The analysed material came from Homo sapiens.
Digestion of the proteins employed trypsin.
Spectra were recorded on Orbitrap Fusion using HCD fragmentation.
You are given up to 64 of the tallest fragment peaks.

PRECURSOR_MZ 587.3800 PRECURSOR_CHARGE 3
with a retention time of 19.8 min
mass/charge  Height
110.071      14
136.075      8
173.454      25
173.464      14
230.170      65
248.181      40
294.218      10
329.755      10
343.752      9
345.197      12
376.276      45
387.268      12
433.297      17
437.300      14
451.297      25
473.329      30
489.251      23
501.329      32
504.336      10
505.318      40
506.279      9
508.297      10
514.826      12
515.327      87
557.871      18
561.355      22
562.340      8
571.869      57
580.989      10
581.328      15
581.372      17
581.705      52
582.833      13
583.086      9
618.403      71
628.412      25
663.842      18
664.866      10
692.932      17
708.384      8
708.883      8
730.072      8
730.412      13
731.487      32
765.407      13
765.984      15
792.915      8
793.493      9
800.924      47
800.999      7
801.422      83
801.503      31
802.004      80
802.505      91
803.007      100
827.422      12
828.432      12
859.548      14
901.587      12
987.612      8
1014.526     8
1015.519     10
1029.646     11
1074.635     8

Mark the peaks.
y1 376.28, y2 505.32, y3 618.40, y4 731.49, y5 859.55, y6 987.61, y7 1074.64, b1 2+ 294.22, b2 2+ 343.75, b3 2+ 387.27, b4 901.59, b4 2+ 451.30, b5 1029.65, b5 2+ 515.33, b6 2+ 571.87, b7 2+ 628.41, b8 2+ 692.93, precursor-H2O 3+ 581.37, precursor-NH3 3+ 581.71, intact tag 230.17

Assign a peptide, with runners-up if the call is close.
(tmt)-K(tmt)VSQQILEK(tmt)
Confidence in the match: 0.99
Alternative assignments: none